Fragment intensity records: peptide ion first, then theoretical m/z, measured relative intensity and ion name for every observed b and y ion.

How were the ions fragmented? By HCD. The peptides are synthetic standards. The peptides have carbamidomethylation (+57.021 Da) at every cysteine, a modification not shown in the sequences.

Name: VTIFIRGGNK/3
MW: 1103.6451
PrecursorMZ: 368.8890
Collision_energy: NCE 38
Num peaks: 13
147.113 309 y1
201.123 109 b2
261.156 241 y2
318.177 51 y3
322.696 11 y6++
375.199 176 y4
396.230 111 y7++
452.772 18 y8++
503.296 34 y9++
531.300 197 y5
644.384 376 y6
791.452 999 y7
904.536 33 y8

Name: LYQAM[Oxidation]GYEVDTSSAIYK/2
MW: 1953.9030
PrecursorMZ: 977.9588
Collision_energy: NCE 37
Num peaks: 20
147.113 417 y1
277.155 542 b2
310.176 999 y2
405.213 496 b3
423.260 246 y3
476.250 188 b4
494.297 227 y4
581.329 245 y5
623.286 48 b5
638.309 32 y11++
668.361 246 y6
769.409 331 y7
843.371 21 b7
884.436 300 y8
972.413 28 b8
983.504 241 y9
1071.482 23 b9
1112.547 212 y10
1275.610 57 y11
1332.632 182 y12

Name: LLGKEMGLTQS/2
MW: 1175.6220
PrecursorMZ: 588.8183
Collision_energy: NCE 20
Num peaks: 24
106.050 18 y1
227.175 898 b2
234.108 626 y2
284.197 47 b3
335.156 633 y3
412.292 48 b4
421.744 46 b8++
448.240 48 y4
472.268 188 b9++
475.734 42 y9++
505.262 206 y5
532.276 223 y10++
536.297 999 b10++
541.334 86 b5
636.302 67 y6
672.375 290 b6
729.396 90 b7
765.345 30 y7
842.480 642 b8
893.440 28 y8
943.528 491 b9
950.461 932 y9
1063.545 66 y10
1071.587 17 b10

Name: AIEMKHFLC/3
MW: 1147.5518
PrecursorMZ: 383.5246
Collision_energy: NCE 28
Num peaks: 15
179.048 999 y1
185.128 98 b2
292.133 127 y2
352.681 8 y5++
355.686 7 b6++
418.201 56 y6++
439.201 15 y3
482.723 59 y7++
539.265 35 y8++
576.260 79 y4
704.355 74 y5
710.365 5 b6
835.395 66 y6
857.434 9 b7
964.438 34 y7

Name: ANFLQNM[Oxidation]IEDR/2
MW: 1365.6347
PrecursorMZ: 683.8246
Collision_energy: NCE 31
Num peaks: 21
175.119 231 y1
186.087 999 b2
290.146 230 y2
333.156 874 b3
340.158 5 y5++
397.179 6 y6++
419.188 249 y3
446.240 86 b4
461.208 79 y7++
517.750 85 y8++
532.273 208 y4
574.298 24 b5
591.285 80 y9++
648.306 6 y10++
679.308 157 y5
688.341 12 b6
793.351 680 y6
835.377 16 b7
921.409 899 y7
1034.494 432 y8
1181.562 129 y9

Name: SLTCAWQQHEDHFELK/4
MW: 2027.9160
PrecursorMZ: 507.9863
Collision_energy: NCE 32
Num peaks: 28
147.113 340 y1
201.123 586 b2
260.197 502 y2
268.658 15 y4++
302.171 68 b3
337.187 26 y5++
389.239 125 y3
394.701 37 y6++
459.222 25 y7++
499.569 92 y11+++
523.248 85 y12+++
527.751 248 y8++
536.308 162 y4
576.591 211 y13+++
591.781 77 y9++
610.274 90 y14+++
628.277 21 b15+++
655.810 183 y10++
673.367 201 y5
748.849 674 y11++
784.368 999 y12++
788.394 121 y6
847.377 19 b7
864.383 243 y13++
914.907 15 y14++
917.436 122 y7
1054.495 165 y8
1182.554 61 y9

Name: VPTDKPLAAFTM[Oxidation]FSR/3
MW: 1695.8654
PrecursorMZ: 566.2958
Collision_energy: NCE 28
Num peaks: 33
175.119 40 y1
197.128 191 b2
262.151 80 y2
278.631 28 y4++
298.176 21 b3
329.155 236 y5++
376.221 32 b7++
402.689 269 y6++
409.219 241 y3
411.740 101 b8++
413.203 23 b4
447.258 138 b9++
473.726 21 y8++
520.792 80 b10++
541.298 40 b5
556.255 345 y4
571.316 33 b11++
578.795 84 y10++
642.842 98 y11++
644.834 17 b12++
657.302 658 y5
700.356 128 y12++
750.879 741 y13++
799.406 999 y14++
804.371 370 y6
822.472 80 b8
875.408 223 y7
893.509 117 b9
946.445 127 y8
1040.578 32 b10
1059.529 21 y9
1141.625 7 b11
1156.582 207 y10

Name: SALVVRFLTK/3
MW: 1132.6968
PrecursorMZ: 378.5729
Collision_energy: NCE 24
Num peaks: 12
147.113 90 y1
159.076 179 b2
248.160 55 y2
272.160 35 b3
382.245 133 y6++
431.779 400 y7++
488.321 999 y8++
508.313 13 y4
523.840 231 y9++
664.414 13 y5
763.482 118 y6
862.551 39 y7

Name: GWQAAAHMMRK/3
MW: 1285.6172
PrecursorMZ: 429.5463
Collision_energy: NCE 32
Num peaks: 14
147.113 365 y1
244.108 932 b2
303.214 122 y2
351.681 789 y5++
387.199 486 y6++
422.718 323 y7++
434.254 290 y3
458.236 877 y8++
522.266 368 y9++
565.295 999 y4
702.354 663 y5
773.391 389 y6
844.428 508 y7
915.465 145 y8

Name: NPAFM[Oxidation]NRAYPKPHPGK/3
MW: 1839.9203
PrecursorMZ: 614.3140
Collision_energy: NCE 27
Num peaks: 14
147.113 334 y1
204.134 154 y2
212.103 359 b2
283.140 159 b3
301.187 562 y3
459.716 140 b8++
577.244 89 b5
706.367 257 y12++
760.446 338 y7
770.878 531 b13++
779.901 972 y13++
815.420 999 y14++
863.946 123 y15++
1081.488 120 b9

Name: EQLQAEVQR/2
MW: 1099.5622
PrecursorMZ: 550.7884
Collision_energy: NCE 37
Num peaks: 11
175.119 285 y1
258.108 355 b2
303.178 195 y2
371.193 35 b3
402.246 359 y3
531.289 363 y4
570.288 11 b5
602.326 999 y5
730.384 638 y6
843.468 676 y7
971.527 6 y8